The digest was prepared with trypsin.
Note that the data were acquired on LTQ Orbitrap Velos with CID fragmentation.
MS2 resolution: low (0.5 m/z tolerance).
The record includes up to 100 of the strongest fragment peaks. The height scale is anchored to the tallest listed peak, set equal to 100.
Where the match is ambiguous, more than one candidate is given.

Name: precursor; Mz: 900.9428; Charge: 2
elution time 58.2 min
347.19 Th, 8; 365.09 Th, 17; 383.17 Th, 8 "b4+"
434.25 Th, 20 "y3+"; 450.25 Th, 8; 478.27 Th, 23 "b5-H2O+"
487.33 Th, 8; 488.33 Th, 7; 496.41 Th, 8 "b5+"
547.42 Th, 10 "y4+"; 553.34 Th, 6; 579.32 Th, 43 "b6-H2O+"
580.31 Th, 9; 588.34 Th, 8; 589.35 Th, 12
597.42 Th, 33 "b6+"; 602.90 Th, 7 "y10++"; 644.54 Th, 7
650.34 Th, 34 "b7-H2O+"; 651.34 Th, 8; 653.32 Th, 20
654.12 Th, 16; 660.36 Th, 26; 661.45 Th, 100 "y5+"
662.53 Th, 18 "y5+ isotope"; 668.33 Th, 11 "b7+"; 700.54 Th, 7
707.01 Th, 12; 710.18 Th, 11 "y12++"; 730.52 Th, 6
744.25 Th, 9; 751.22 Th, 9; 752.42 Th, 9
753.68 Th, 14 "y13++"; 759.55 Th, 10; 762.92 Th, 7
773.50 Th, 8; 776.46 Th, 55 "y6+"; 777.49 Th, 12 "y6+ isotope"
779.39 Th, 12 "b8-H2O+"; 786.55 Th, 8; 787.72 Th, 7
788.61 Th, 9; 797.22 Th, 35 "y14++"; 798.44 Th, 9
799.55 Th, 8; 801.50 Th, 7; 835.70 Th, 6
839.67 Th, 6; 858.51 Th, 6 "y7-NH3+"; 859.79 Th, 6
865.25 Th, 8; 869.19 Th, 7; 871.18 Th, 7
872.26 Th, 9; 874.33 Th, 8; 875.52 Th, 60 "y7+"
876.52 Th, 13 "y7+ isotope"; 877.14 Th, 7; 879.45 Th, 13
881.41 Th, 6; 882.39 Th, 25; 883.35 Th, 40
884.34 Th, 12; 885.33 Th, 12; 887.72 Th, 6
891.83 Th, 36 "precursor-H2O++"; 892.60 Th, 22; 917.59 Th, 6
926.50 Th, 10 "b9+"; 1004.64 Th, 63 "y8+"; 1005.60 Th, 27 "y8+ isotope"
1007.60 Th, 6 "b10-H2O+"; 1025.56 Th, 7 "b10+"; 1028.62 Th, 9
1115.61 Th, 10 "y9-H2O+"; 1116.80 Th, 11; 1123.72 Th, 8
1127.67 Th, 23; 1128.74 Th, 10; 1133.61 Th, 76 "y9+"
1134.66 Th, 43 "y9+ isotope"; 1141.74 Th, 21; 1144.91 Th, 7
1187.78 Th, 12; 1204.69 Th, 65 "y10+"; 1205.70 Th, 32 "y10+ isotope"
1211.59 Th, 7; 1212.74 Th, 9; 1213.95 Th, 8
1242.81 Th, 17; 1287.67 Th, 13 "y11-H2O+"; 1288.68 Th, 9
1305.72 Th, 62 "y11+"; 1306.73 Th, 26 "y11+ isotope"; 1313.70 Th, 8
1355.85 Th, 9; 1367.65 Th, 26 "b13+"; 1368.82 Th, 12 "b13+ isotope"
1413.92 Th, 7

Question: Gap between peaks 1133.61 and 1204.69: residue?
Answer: Observed difference: 71.08. Matching residue: alanine (A). Residue mass: 71.04.

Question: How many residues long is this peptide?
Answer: A total of 16 residues.

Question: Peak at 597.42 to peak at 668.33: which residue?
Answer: A difference of 70.91 is observed; it matches alanine (A), residue mass 71.04.

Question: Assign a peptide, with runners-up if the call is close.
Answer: [Gln->pyro-Glu]-QPSSLTAEEVDNIMKR
Estimated probability: 0.99
Other possibilities: n/a

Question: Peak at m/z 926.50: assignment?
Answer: m/z 926.50 is identified as b9+, representing the first 9 residues (QPSSLTAEE), charge 1+.